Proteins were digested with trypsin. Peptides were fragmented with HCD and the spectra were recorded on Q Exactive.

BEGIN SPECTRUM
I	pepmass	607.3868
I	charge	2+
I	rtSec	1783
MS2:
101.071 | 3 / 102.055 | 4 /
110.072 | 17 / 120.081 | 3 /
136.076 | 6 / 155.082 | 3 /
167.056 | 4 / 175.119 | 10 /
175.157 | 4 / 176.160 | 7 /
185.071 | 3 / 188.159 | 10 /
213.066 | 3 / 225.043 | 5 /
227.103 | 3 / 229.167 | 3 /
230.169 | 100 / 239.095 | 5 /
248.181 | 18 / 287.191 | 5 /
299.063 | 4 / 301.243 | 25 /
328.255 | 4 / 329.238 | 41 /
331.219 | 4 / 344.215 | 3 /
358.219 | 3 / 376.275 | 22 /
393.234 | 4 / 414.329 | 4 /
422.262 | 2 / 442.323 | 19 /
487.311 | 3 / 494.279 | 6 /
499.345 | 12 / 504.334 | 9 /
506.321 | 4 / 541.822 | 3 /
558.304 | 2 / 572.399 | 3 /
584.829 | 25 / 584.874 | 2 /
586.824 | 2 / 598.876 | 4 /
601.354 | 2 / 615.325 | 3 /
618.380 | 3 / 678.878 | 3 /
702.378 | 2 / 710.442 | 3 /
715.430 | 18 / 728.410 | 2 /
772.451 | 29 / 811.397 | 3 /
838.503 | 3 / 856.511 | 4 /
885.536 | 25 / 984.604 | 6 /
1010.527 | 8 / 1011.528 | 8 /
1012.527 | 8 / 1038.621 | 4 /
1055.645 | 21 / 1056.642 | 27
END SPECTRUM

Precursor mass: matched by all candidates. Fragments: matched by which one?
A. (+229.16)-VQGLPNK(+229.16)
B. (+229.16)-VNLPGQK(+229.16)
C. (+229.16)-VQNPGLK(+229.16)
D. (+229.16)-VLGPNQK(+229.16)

Final answer: D, (+229.16)-VLGPNQK(+229.16). The matched b and y ions number 4 for A, 6 for B, 4 for C and 12 for D.

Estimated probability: 99%
Peak labels: 376.275 y1+, 504.334 y2+, 618.380 y3+, 715.430 y4+, 358.219 y4++, 772.451 y5+, 885.536 y6+, 329.238 b1+, 442.323 b2+, 499.345 b3+, 710.442 b5+, 838.503 b6+, 487.311 y2-NH3+, 601.354 y3-NH3+, 301.243 a1+, 414.329 a2+, 598.876 prec-NH3++, 101.071 immonium Q, 230.169 intact tag